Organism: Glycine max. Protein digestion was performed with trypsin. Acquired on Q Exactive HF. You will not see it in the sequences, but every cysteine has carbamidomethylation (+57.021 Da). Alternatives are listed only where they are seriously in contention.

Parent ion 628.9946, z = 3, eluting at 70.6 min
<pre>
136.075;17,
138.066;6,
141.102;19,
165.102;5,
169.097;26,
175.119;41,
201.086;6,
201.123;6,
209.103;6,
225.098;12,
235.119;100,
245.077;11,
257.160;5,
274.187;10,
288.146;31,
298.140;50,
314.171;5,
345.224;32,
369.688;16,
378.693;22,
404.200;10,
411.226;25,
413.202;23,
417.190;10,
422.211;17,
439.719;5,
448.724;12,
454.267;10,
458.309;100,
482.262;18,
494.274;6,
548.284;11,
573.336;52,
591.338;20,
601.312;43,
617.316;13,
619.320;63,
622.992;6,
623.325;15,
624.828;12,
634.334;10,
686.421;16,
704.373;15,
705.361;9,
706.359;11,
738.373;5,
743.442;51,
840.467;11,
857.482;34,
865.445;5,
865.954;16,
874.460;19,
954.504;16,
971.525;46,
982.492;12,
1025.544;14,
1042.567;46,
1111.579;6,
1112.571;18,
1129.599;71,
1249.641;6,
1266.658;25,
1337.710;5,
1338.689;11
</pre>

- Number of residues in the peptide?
  18 residues long.

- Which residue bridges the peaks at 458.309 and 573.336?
  The two peaks differ by 115.027; this matches aspartate (D), residue mass 115.027.

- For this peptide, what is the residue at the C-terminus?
  R = arginine.

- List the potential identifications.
  HPAELAHSANNGLDIAVR - 99%

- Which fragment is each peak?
  m/z 141.102: internal PA-CO
m/z 169.097: internal PA
m/z 175.119: y1
m/z 201.086: internal AE
m/z 209.103: internal AH
m/z 225.098: internal HS
m/z 235.119: b2
m/z 257.160: y2-NH3
m/z 274.187: y2
m/z 288.146: b3-H2O
m/z 298.140: internal PAE
m/z 314.171: internal AEL
m/z 345.224: y3
m/z 369.688: b7-H2O²⁺
m/z 378.693: b7²⁺
m/z 411.226: internal PAEL
m/z 413.202: b8-H2O²⁺
m/z 417.190: b4-H2O
m/z 422.211: b8²⁺
m/z 448.724: b9-H2O²⁺
m/z 458.309: y4
m/z 482.262: internal PAELA
m/z 548.284: b5
m/z 573.336: y5
m/z 601.312: b6-H2O
m/z 619.320: b6
m/z 622.992: precursor-H2O³⁺
m/z 623.325: precursor-NH3³⁺
m/z 624.828: y12-H2O²⁺
m/z 686.421: y6
m/z 738.373: b7-H2O
m/z 743.442: y7
m/z 840.467: y8-NH3
m/z 857.482: y8
m/z 865.445: y17-H2O²⁺
m/z 865.954: y17-NH3²⁺
m/z 874.460: y17²⁺
m/z 954.504: y9-NH3
m/z 971.525: y9
m/z 1025.544: y10-NH3
m/z 1042.567: y10
m/z 1111.579: y11-H2O
m/z 1112.571: y11-NH3
m/z 1129.599: y11
m/z 1249.641: y12-NH3
m/z 1266.658: y12